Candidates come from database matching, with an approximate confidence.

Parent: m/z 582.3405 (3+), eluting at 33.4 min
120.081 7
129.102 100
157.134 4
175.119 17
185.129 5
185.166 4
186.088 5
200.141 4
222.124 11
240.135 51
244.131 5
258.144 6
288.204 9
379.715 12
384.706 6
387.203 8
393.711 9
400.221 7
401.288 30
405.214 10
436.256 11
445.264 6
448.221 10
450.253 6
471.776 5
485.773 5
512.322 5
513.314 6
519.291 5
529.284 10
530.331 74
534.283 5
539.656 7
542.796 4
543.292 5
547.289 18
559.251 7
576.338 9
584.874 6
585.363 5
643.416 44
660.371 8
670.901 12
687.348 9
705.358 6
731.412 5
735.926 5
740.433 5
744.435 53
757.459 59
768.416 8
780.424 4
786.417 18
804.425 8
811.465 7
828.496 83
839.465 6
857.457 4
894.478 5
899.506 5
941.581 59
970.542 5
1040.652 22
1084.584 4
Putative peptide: EKFGDKVIANLELLR (0.99)
Modifications: none | Elemental formula: C79H133N21O23 | Calculated monoisotopic mass: 1743.9883 Da | Precursor error: +6.5 ppm | Matched intensity: 73% | Protein: Putative arsenical pump-driving ATPase (arsA, Q6M0V5) | Observed mass: 1744.000 Da | Order taken from the database: E1-K2, G4-D5
Assignments:
120.081 7 immonium F
129.102 100 ?
157.134 4 int. IA-CO
175.119 17 y1
185.129 5 int. IA
185.166 4 ?
186.088 5 int. AN
200.141 4 ?
222.124 11 ?
240.135 51 b2-H2O
244.131 5 int. DK
258.144 6 b2
288.204 9 y2
379.715 12 ?
384.706 6 ?
387.203 8 b3-H2O
393.711 9 b7-H2O(2+)
400.221 7 int. GDKV
401.288 30 y3
405.214 10 b3
436.256 11 ?
445.264 6 ?
448.221 10 int. KFGD
450.253 6 b8-H2O(2+)
471.776 5 ?
485.773 5 b9-H2O(2+)
512.322 5 y4-H2O
513.314 6 ?
519.291 5 ?
529.284 10 ?
530.331 74 y4
534.283 5 ?
539.656 7 ?
542.796 4 b10-H2O(2+)
543.292 5 b10-NH3(2+)
547.289 18 ?
559.251 7 b5-H2O
576.338 9 p-H2O(3+)
584.874 6 y10(2+)
585.363 5 ?
643.416 44 y5
660.371 8 ?
670.901 12 y12(2+)
687.348 9 b6-H2O
705.358 6 b6
731.412 5 ?
735.926 5 y13-NH3(2+)
740.433 5 y6-NH3
744.435 53 y13(2+)
757.459 59 y6
768.416 8 ?
780.424 4 ?
786.417 18 b7-H2O
804.425 8 b7
811.465 7 y7-NH3
828.496 83 y7
839.465 6 ?
857.457 4 ?
894.478 5 ?
899.506 5 b8-H2O
941.581 59 y8
970.542 5 b9-H2O
1040.652 22 y9
1084.584 4 b10-H2O

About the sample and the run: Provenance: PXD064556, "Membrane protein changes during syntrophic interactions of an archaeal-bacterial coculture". Organisms in this study: Nitratidesulfovibrio vulgaris str. Hildenborough and Methanococcus maripaludis S2. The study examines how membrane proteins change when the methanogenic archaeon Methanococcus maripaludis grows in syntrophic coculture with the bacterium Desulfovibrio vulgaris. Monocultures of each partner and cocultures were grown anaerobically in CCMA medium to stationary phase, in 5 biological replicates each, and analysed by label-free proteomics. Conditions of this sample: treatment: monoculture; material: whole cells; medium: CCMA medium, anaerobic, 37 °C; time: stationary phase. The proteins underwent trypsin digestion. Note that the data were acquired on Orbitrap Exploris 480 with HCD fragmentation.